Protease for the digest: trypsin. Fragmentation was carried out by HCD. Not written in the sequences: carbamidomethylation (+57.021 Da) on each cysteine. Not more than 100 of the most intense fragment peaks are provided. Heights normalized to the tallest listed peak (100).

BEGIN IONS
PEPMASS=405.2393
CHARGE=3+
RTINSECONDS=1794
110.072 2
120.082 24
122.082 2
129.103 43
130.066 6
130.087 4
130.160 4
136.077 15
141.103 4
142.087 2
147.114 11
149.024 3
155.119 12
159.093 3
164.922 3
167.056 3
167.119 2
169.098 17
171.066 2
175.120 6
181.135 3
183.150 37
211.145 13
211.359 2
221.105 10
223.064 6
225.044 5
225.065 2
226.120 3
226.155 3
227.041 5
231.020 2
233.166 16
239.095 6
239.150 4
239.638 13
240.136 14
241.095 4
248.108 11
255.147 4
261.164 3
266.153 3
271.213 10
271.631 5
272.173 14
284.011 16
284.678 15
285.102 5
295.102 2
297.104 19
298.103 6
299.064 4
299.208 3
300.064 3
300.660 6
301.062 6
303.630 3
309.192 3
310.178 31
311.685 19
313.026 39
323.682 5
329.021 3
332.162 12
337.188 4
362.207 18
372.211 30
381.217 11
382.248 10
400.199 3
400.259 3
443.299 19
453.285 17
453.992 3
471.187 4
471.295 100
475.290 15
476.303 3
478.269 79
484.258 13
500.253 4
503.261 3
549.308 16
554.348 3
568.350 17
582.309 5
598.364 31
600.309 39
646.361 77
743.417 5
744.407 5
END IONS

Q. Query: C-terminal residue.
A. K = lysine.

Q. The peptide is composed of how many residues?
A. 12 amino acid residues.

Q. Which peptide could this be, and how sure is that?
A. KVATAPPAPAYK (99%)

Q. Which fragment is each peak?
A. [(147.114, "y1 +K"), (310.178, "y2 +Y"), (381.217, "y3 +A"), (478.269, "y4 +P"), (239.638, "y4(2+)"), (549.308, "y5 +A"), (646.361, "y6 +P"), (323.682, "y6(2+)"), (743.417, "y7 +P"), (372.211, "y7(2+)"), (299.208, "b3 +KVA"), (400.259, "b4 +T"), (471.295, "b5 +A"), (568.350, "b6 +P"), (284.678, "b6(2+)"), (129.103, "y1-H2O"), (130.087, "y1-NH3"), (211.145, "b2-NH3"), (141.103, "b3-H2O(2+)"), (382.248, "b4-H2O"), (453.285, "b5-H2O"), (271.213, "a3"), (443.299, "a5"), (169.098, "int. AP"), (240.136, "int. APA"), (266.153, "int. APP"), (332.162, "int. PAY"), (337.188, "int. APPA"), (500.253, "int. PAPAY"), (136.077, "imm Y")]